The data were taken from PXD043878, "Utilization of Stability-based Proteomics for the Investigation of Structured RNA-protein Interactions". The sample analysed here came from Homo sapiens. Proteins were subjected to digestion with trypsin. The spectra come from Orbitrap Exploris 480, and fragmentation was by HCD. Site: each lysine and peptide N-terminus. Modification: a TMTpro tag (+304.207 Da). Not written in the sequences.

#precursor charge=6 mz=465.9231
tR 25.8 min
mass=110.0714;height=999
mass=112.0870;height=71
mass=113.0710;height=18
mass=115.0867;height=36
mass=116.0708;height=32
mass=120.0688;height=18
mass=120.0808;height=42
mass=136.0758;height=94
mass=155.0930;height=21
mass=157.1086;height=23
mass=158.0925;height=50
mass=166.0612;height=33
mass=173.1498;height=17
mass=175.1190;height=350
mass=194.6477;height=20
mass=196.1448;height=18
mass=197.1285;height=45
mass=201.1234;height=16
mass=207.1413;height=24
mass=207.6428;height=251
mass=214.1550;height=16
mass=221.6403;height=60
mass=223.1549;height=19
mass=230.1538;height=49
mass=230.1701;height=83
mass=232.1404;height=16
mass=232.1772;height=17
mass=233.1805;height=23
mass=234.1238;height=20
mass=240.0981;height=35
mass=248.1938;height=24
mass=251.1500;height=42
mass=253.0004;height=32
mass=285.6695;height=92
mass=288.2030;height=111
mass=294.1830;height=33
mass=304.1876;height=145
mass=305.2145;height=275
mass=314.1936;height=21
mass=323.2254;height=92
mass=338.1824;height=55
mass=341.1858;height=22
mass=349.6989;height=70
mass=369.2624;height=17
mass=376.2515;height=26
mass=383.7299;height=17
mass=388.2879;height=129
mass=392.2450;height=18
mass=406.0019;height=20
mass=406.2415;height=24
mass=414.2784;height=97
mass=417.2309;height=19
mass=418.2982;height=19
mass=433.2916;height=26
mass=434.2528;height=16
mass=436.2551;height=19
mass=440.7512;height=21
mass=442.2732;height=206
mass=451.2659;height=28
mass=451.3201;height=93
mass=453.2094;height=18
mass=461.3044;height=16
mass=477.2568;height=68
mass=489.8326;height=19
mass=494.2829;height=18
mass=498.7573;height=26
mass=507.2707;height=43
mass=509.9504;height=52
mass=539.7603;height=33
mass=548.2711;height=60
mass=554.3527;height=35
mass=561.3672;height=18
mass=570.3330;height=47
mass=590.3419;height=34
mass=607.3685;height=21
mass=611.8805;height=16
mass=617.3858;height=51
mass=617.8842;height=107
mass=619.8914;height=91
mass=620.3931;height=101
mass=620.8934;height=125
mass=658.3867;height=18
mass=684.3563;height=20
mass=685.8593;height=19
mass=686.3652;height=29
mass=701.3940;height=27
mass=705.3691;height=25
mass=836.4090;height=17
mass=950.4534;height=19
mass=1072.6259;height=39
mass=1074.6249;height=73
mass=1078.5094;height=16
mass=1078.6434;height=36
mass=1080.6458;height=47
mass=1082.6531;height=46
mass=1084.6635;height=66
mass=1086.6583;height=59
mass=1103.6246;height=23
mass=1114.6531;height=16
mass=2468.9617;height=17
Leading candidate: HQQLSDLHKQNMDIYRR (confidence 0.99)
Theoretical neutral mass: 2789.5004 Da | Mass error: -2.0 ppm | Explained intensity: 54% | Bonds covered: 10 of 16 | Organism: Homo sapiens | Neutral mass: 2789.495 Da
Interpreted peaks:
175.12  y1
494.28  y3
607.37  y4
304.19  y4 2+
548.27  y8 2+
509.95  y9 3+
442.27  b1
221.64  b1 2+
570.33  b2
285.67  b2 2+
349.70  b3 2+
406.24  b4 2+
507.27  b6 2+
157.11  y1-H2O
158.09  y1-NH3
314.19  y2-NH3
477.26  y3-NH3
590.34  y4-NH3
705.37  y5-NH3
836.41  y6-NH3
950.45  y7-NH3
1078.51  y8-NH3
539.76  y8-NH3 2+
341.19  b3-NH3 2+
440.75  b5-H2O 2+
498.76  b6-NH3 2+
414.28  a1
201.12  int LS
223.15  int LH-CO
251.15  int LH
453.21  int SDLH
561.37  int KQ
110.07  imm H
112.09  imm R-NH3
136.08  imm Y
305.21  tag ion